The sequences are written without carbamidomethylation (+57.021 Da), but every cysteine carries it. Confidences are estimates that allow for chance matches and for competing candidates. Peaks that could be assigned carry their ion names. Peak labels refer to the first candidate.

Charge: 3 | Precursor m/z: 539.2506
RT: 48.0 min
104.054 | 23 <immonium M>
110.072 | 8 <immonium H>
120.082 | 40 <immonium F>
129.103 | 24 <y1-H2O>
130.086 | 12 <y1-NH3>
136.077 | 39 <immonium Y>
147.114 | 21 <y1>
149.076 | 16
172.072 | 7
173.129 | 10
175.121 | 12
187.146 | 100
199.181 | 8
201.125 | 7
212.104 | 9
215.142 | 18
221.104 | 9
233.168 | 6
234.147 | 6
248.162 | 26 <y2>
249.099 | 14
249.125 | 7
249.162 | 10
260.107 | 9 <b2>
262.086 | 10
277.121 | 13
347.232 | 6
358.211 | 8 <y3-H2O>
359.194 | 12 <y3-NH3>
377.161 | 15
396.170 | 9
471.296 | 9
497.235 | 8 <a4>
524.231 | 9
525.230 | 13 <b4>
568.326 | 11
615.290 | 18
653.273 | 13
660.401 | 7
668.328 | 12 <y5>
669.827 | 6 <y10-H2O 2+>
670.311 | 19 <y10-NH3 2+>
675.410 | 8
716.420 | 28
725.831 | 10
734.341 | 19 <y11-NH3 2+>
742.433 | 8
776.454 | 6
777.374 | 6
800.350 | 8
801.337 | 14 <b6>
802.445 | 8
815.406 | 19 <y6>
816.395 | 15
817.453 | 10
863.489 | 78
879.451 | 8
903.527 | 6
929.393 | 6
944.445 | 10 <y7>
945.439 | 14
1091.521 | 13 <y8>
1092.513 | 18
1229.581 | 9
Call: MQQHFEFEYQTK (99%)
Modifications: none
Calculated mass: 1614.7137 Da
Share of listed intensity explained: 37%
Cleavages seen: 7 of 11
Observed mass: 1614.730 Da
Order not shown by the fragments: M1-Q2, Q3-H4, E8-Q10

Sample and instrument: Organism of origin: Homo sapiens. Experimental condition: strain: RKO; material: cell lysate; health: colorectal cancer; treatment: glyceraldehyde 3-phosphate. Proteolytic enzyme: trypsin. Note that the data were acquired on Orbitrap Fusion Lumos with HCD fragmentation.